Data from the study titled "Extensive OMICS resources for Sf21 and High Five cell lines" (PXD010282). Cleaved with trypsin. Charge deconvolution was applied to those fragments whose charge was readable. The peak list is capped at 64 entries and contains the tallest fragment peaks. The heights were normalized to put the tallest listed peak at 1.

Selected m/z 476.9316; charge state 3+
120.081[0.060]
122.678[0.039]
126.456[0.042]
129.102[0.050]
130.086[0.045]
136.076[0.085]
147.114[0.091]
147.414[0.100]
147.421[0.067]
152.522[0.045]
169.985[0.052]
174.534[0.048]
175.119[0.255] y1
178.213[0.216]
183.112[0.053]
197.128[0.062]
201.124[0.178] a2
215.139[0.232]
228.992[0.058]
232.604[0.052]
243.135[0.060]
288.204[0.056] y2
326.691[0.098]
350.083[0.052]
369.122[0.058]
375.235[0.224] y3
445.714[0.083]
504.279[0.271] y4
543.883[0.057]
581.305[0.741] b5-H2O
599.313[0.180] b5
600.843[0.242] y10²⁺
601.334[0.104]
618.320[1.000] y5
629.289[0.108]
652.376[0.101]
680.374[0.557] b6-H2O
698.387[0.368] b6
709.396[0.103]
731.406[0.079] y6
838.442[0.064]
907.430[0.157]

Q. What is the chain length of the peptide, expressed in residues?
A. Residues: 12.

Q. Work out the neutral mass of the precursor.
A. Taking the proton mass 1.00728 off the m/z and then multiplying by 3 gives 1427.773 Da.

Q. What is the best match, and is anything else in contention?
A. EVVRDVINESLR [confident]

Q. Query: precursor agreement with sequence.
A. theoretical_mz=476.9317; error=-0.2 ppm.

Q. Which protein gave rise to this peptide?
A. Integrator complex subunit 6 (LOC113496488, A0A7E5VT57, Trichoplusia ni), residues 952 to 963.

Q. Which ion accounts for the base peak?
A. mz=618.320; ion=y5; description=the last 5 residues (NESLR), charge 1+

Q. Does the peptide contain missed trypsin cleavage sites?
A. Uncut after R4; total 1.